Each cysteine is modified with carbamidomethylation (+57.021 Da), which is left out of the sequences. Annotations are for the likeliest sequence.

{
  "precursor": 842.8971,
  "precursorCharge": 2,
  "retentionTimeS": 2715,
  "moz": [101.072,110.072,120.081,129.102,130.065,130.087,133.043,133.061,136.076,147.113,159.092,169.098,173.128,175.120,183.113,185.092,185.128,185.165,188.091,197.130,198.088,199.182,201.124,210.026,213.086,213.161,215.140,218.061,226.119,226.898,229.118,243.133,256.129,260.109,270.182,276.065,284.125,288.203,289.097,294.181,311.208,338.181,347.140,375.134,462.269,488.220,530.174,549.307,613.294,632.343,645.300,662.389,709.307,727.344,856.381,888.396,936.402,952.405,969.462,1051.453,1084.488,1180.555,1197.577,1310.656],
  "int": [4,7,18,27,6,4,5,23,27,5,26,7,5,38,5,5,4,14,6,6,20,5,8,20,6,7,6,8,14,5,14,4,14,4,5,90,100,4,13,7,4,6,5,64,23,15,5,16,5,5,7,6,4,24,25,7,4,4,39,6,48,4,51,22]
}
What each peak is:
175.120: y1 +R
338.181: y2 +Y
613.294: y5 +SST
727.344: y6 +N
856.381: y7 +E
969.462: y8 +I
1084.488: y9 +D
1197.577: y10 +L
1310.656: y11 +I
276.065: b2 +DC
375.134: b3 +V
488.220: b4 +I
1180.555: y10-NH3
347.140: a3
185.165: internal-VI-CO
201.124: internal-LD-CO
213.161: internal-VI
215.140: internal-IE-CO
229.118: internal-LD
243.133: internal-IE
260.109: internal-CV
133.043: C(cam) immonium
136.076: Y immonium
Match: DCVILDIENSSTYR
Posterior probability: 0.99
Modifications: only the fixed ones
Elemental formula: C70H113N19O27S
Backbone bonds with an ion: 10 of 13
Taxon: Homo sapiens
Order not shown by the fragments: D1-C2, S10-T12

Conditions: Organism: Homo sapiens. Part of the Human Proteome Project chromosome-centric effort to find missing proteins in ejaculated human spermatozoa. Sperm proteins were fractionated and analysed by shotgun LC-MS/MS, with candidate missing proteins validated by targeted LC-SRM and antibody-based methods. Recorded for this sample: material: ejaculated spermatozoa. The proteins had been digested by trypsin. Acquired with HCD fragmentation.